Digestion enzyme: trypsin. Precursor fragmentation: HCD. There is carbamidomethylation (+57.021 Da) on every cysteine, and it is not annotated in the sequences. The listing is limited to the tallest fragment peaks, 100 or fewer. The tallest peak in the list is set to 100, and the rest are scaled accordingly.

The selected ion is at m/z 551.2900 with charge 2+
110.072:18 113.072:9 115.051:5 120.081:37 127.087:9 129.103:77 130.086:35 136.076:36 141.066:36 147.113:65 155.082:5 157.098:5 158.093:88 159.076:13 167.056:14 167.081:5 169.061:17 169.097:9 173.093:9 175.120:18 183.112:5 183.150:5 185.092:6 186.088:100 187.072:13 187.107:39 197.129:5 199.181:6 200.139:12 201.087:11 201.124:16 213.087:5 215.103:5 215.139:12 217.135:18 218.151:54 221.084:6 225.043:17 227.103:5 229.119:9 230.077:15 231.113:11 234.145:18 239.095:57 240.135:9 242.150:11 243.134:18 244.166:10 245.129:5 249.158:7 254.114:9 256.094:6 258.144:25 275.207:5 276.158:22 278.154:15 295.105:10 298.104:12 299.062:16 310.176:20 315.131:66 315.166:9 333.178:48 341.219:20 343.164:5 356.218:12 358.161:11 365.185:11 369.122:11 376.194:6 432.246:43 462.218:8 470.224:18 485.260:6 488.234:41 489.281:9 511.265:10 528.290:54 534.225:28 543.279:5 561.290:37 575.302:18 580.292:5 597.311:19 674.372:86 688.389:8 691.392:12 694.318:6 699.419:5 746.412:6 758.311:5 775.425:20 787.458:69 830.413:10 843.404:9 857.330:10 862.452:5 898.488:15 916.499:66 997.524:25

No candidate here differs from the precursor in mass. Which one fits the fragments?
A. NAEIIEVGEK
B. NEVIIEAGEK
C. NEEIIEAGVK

Option A: NAEIIEVGEK.

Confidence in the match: 90%
Explained peaks: y(1) at 147.113, y(2) at 276.158, y(3) at 333.178, y(4) at 432.246, y(5) at 561.290, y(6) at 674.372, y(7) at 787.458, y(8) at 916.499, b(2) at 186.088, b(3) at 315.131, y(1)-H2O at 129.103, y(1)-NH3 at 130.086, y(2)-H2O at 258.144, y(3)-H2O at 315.166, y(5)-H2O at 543.279, y(8)-H2O at 898.488, b(2)-NH3 at 169.061, b(3)-NH3 at 298.104, a(2) at 158.093, int. VG at 157.098, int. GE-CO at 159.076, int. AE-CO at 173.093, int. GE at 187.072, int. AE at 201.087, int. EV-CO at 201.124, int. EI-CO at 215.139, int. EV at 229.119, int. EI at 243.134, int. EII at 356.218, int. EIIE at 485.260